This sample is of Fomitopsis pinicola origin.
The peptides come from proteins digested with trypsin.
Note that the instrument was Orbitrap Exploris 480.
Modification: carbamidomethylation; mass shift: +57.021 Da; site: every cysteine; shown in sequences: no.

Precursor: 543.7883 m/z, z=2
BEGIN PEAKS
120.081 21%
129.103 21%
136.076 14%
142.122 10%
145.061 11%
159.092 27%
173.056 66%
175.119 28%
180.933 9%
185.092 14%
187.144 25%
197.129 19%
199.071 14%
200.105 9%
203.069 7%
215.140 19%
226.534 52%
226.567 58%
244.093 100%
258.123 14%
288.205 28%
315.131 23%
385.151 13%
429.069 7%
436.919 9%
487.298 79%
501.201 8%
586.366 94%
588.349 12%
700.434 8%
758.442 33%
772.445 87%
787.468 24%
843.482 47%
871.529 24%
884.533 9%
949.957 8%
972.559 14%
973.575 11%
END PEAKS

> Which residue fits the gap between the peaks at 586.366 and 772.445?
Gap of 186.079 observed, consistent with residue mass 186.079 for tryptophan (W).

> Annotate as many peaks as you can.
[(175.119, "y1"), (288.205, "y2"), (487.298, "y4"), (586.366, "y5"), (772.445, "y6"), (843.482, "y7"), (173.056, "b2"), (244.093, "b3"), (315.131, "b4"), (145.061, "a2"), (200.105, "int. AQ"), (258.123, "int. AW"), (159.092, "imm(W)")]

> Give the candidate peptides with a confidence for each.
DGAAWVAQLR (confidence 0.99)

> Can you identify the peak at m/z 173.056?
The annotation at m/z 173.056 is b2, which stands for the first 2 residues (DG), charge 1+.

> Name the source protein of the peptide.
Methyltransferase type 11 domain-containing protein (FOMPIDRAFT_1021214, S8G7U6, Fomitopsis schrenkii), residues 155 to 164.

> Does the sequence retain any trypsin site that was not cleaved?
Zero.